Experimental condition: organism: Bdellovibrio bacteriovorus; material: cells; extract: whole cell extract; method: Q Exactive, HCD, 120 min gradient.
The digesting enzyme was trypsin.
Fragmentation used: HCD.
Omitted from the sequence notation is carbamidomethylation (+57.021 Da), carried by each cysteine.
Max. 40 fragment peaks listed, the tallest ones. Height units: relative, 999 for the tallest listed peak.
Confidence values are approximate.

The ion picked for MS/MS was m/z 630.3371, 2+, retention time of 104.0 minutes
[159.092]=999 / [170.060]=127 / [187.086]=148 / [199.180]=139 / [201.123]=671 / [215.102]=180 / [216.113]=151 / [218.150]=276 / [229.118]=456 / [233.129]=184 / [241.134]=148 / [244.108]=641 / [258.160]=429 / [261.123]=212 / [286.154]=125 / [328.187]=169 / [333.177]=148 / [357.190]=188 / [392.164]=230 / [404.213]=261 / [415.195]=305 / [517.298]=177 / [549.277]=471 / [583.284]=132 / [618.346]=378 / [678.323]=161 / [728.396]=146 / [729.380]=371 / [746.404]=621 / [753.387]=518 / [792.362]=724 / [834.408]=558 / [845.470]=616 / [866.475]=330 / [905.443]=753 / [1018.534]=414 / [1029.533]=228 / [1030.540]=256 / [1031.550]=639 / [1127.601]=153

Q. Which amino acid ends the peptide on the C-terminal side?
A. It is lysine (K).

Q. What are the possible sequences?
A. VEWVQTLADAK
Estimated confidence: 0.99

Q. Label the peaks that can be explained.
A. 159.09 is imm. W | 201.12 is a2 | 1031.55 is y9 | 746.40 is y7 | 845.47 is y8 | 229.12 is b2 | 258.16 is int. WV-CO | 618.35 is y6 | 729.38 is y7-NH3 | 415.20 is b3 | 218.15 is y2 | 404.21 is y4 | 517.30 is y5 | 333.18 is y3 | 728.40 is y7-H2O | 286.15 is int. WV

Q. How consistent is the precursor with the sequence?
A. Compared with the calculated m/z (630.3352), the error amounts to +3.1 ppm.

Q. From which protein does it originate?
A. DNA-binding response regulator (B9G79_15550, A0A1Z3NBR0, Bdellovibrio bacteriovorus), residues 28 to 38.

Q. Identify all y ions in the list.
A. y2, y3, y4, y5, y6, y7, y8 and y9.